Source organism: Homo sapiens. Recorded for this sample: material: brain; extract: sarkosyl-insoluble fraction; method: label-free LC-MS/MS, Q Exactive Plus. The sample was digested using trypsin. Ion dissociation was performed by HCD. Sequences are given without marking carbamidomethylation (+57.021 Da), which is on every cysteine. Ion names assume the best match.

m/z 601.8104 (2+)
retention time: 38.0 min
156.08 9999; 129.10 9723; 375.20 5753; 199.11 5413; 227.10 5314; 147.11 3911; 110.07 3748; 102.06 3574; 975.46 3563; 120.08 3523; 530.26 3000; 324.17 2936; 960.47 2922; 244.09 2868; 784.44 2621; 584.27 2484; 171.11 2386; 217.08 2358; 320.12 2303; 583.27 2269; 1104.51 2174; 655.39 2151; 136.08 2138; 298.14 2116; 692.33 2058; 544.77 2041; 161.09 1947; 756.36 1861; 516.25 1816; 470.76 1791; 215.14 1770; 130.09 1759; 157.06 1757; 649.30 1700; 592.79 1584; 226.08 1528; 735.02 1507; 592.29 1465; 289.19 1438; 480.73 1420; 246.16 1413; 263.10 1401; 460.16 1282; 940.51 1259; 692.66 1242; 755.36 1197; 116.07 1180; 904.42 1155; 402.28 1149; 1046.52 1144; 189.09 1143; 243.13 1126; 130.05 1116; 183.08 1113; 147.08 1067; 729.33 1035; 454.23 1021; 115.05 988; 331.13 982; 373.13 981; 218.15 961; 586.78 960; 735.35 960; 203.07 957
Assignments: y1 147.11 | y6 655.39 | y7 784.44 | y9 940.51 | y9 2+ 470.76 | b2 263.10 | b3 320.12 | y1-H2O 129.10 | y1-NH3 130.09 | immonium E 102.06 | immonium F 120.08
Hits:
* FDGVEGPRTPK | 0.90
Chemical formula: C53H83N15O17
Monoisotopic mass: 1201.6091 Da
Precursor mass error: -2.4 ppm
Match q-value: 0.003
From protein: La-related protein 1 (LARP1, Q6PKG0)
Position in protein: 368-378
Observed mass: 1201.606 Da
Residues the ladder does not order: F1-D2, G6-P10